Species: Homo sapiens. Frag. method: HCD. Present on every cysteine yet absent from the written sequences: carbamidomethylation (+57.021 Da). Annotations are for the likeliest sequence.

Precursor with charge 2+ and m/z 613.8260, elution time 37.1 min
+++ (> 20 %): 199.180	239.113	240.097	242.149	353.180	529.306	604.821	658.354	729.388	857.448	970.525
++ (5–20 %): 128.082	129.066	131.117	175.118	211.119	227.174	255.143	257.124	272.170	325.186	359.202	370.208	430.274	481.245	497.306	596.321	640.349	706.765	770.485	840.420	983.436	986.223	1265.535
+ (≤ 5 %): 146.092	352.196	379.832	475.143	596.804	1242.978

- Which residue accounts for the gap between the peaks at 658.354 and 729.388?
  The spacing comes out at 71.034. That corresponds to alanine (A), residue mass 71.037.

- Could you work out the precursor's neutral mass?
  The neutral mass is 1225.637 Da, from (m/z − 1.00728) × 2.

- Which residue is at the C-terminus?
  Residue: arginine (R).

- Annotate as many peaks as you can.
  - y_1, 175.118
- b_2-18, 239.113
- b_2-17, 240.097
- internal-QL, 242.149
- y_2-17, 255.143
- b_2, 257.124
- y_2, 272.170
- b_3-18, 352.196
- b_3-17, 353.180
- y_3, 359.202
- b_3, 370.208
- b_4-17, 481.245
- y_5, 529.306
- prec-18^2, 604.821
- y_6-18, 640.349
- y_6, 658.354
- y_7, 729.388
- y_8-17, 840.420
- y_8, 857.448
- y_9, 970.525

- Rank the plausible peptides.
  QQLQAEGLSPR - very strong, 99%

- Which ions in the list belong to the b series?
  b2 and b3.